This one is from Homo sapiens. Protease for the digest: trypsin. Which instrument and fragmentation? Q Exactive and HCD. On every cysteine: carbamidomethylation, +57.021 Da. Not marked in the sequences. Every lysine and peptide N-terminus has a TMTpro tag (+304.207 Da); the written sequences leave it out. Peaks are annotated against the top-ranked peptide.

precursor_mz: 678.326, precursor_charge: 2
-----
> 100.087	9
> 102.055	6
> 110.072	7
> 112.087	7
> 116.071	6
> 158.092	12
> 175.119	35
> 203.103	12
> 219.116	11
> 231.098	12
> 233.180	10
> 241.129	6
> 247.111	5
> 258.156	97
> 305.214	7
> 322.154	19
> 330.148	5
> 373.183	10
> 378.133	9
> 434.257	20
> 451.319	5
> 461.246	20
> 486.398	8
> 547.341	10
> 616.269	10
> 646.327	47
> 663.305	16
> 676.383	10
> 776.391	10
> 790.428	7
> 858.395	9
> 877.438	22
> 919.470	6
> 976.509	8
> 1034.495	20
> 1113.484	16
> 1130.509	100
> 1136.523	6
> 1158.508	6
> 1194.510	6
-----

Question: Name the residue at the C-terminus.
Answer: That is arginine (R).

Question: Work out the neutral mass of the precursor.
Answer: 1354.637 Da. Working: subtract the proton mass 1.00728 from the m/z, then multiply by 2.

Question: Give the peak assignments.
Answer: 102.055: imm. E; 112.087: imm. R-NH3; 158.092: y1-NH3; 175.119: y1; 258.156: y2-CH4SO; 305.214: whole tag; 322.154: y2; 373.183: y3-CH4SO; 434.257: b1; 547.341: b2; 616.269: y5-CH4SO; 646.327: prec-CH4SO++; 676.383: b3; 790.428: b4; 858.395: y7-CH4SO; 919.470: b5; 1034.495: b6

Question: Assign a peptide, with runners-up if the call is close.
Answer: EIENEDM[+15.9949]R, probability 0.99

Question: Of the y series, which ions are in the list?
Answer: y1 and y2.

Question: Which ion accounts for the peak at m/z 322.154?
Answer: What appears at m/z 322.154 is y2, namely the last 2 residues (MR), charge 1+.

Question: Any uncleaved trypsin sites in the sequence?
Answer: Missed sites: 0.